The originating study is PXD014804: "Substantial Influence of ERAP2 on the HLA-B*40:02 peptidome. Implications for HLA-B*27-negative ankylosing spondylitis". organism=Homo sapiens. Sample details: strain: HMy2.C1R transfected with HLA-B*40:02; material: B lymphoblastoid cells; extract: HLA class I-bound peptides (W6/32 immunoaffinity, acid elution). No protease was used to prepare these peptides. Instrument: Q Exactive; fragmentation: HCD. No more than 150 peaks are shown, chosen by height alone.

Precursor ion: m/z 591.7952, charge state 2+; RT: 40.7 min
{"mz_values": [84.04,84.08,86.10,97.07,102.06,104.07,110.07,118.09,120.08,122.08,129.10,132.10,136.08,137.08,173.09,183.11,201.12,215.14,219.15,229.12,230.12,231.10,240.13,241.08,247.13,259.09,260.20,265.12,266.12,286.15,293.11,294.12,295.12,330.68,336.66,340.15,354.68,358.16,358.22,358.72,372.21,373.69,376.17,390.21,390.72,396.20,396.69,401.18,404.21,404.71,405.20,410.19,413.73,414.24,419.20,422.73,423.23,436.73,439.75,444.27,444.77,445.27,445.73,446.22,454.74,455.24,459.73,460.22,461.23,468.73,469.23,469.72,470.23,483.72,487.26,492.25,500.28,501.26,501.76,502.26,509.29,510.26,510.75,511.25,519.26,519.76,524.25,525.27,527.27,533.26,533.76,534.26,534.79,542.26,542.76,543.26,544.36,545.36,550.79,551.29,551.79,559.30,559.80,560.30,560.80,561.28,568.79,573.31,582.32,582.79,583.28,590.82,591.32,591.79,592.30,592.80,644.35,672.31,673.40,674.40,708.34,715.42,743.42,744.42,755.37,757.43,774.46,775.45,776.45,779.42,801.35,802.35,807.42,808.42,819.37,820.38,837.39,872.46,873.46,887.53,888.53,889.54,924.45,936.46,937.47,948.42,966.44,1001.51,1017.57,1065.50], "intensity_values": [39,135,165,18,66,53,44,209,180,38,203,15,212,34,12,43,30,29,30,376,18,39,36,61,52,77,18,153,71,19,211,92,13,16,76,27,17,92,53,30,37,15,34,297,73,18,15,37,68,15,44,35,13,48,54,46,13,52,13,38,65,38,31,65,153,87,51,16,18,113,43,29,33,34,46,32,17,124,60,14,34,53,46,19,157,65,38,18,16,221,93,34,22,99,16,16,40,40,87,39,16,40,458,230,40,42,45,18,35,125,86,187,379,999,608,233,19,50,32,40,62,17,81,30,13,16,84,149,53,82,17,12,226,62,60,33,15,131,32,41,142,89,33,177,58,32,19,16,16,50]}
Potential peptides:
1. REKM(ox)FVEEV, 0.99
PTMs: oxidation on M4
Chemical formula: C51H83N13O17S
Calculated monoisotopic mass: 1181.5751 Da
Error: +0.7 ppm
Share of listed intensity explained: 49%
Backbone bonds with an ion: 7 of 8
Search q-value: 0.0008
Order taken from the database: R1-E2
Fragment ions:
- 118.09: y1
- 247.13: y2
- 376.17: y3
- 286.15: b2
- 414.24: b3
- 561.28: b4
- 708.34: b5
- 354.68: b5++
- 807.42: b6
- 404.21: b6++
- 936.46: b7
- 468.73: b7++
- 1065.50: b8
- 533.26: b8++
- 229.12: y2-H2O
- 358.16: y3-H2O
- 644.35: b5-CH4SO
- 743.42: b6-CH4SO
- 872.46: b7-CH4SO
- 459.73: b7-H2O++
- 524.25: b8-H2O++
- 779.42: a6
- 559.80: precursor-CH4SO++
- 582.79: precursor-H2O++
- 583.28: precursor-NH3++
- 591.79: precursor++
- 84.04: E-H2O immonium
- 84.08: K-NH3 immonium
- 102.06: E immonium
- 120.08: F immonium
- 230.12: y2-H2O 13C
- 404.71: b6++ 13C
- 469.23: b7++ 13C
- 533.76: b8++ 13C
- 534.26: b8++ 13C2
- 560.30: precursor-CH4SO++ 13C
- 560.80: precursor-CH4SO++ 13C2
- 592.30: precursor++ 13C
- 592.80: precursor++ 13C2
- 744.42: b6-CH4SO 13C
- 808.42: b6 13C
- 937.47: b7 13C